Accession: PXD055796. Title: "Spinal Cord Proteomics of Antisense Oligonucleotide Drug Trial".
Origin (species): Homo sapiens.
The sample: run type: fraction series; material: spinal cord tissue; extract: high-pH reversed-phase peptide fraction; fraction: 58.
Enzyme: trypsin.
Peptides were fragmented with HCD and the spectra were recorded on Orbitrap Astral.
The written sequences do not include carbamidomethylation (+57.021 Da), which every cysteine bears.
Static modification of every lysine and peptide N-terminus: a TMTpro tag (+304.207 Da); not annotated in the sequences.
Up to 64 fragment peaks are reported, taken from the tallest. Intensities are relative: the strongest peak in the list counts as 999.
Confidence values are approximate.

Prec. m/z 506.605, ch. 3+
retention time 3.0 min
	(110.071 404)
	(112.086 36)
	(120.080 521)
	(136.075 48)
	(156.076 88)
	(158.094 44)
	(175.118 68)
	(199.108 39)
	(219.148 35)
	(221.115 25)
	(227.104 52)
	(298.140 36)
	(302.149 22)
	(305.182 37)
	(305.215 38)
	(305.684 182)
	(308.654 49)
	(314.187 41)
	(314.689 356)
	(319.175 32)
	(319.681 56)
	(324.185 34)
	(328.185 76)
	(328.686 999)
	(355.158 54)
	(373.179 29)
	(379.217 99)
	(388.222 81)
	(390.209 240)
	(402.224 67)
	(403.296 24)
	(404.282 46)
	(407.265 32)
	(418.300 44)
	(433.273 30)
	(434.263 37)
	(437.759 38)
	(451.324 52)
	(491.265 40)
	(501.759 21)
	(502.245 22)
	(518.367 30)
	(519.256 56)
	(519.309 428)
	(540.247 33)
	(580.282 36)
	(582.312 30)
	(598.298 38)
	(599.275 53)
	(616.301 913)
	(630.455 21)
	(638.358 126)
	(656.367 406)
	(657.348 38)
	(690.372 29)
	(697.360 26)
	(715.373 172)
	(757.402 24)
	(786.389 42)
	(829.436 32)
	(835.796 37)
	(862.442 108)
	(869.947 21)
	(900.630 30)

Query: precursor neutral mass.
It is 1516.793 Da, since (m/z − 1.00728) × 3 gives that value.

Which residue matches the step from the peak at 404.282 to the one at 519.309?
Gap: 115.027 | Match: asparagine (N) with deamidation | Residue mass: 115.027

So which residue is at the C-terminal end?
Arginine (R).

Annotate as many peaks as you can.
y1 +R = 175.118, y3 +GS = 319.175, y4 +A = 390.209, y5 +E = 519.256, y6 +P = 616.301, y6²⁺ = 308.654, y7 +V = 715.373, y8 +F = 862.442, b1 +V = 404.282, b2 +N(deam) = 519.309, b3 +H = 656.367, b3²⁺ = 328.686, b4²⁺ +F = 402.224, y1-NH3 = 158.094, y3-NH3 = 302.149, y4-NH3 = 373.179, y6-H2O = 598.298, y6-NH3 = 599.275, y7-H2O = 697.360, b3-H2O = 638.358, b3-H2O²⁺ = 319.681, internal PE-CO = 199.108, internal PE = 227.104, internal PEA = 298.140, internal PEAG = 355.158, imm. H = 110.071, imm. R-NH3 = 112.086, imm. F = 120.080, intact tag = 305.215

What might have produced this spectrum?
1. VN(deam)HFVPEAGSR (0.99)